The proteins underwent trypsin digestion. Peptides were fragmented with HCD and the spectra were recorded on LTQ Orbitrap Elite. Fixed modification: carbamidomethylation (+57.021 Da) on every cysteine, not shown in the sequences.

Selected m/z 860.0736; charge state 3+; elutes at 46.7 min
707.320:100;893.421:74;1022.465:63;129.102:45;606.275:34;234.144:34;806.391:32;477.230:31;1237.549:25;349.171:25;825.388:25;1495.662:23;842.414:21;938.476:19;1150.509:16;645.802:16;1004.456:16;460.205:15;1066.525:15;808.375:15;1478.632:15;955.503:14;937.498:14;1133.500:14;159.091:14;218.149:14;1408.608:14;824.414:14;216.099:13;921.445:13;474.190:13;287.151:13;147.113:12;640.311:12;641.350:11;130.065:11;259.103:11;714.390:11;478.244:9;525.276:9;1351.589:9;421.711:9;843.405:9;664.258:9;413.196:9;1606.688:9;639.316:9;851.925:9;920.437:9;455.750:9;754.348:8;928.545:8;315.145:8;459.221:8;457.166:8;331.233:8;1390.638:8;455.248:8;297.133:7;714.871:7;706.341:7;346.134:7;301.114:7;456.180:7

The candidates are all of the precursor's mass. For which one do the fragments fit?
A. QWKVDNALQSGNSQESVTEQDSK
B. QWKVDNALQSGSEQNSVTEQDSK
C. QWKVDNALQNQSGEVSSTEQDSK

Option A, QWKVDNALQSGNSQESVTEQDSK.

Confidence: confident
What each peak is: 147.113 [y1], 234.144 [y2], 349.171 [y3], 477.230 [y4], 606.275 [y5], 707.320 [y6], 806.391 [y7], 893.421 [y8], 1022.465 [y9], 1150.509 [y10], 1237.549 [y11], 1351.589 [y12], 1408.608 [y13], 1495.662 [y14], 315.145 [b2], 842.414 [b7], 421.711 [b7^2], 955.503 [b8], 843.405 [b15^2], 129.102 [y1-18], 459.221 [y4-18], 460.205 [y4-17], 1004.456 [y9-18], 1133.500 [y10-17], 1478.632 [y14-17], 1606.688 [y15-17], 297.133 [b2-18], 525.276 [b4-17], 639.316 [b5-18], 640.311 [b5-17], 754.348 [b6-17], 824.414 [b7-18], 825.388 [b7-17], 413.196 [b7-17^2], 937.498 [b8-18], 938.476 [b8-17], 1066.525 [b9-17], 706.341 [b13-17^2], 287.151 [a2], 216.099 [int. QS], 259.103 [int. SGN], 301.114 [int. DNA], 346.134 [int. SGNS], 159.091 [W immonium]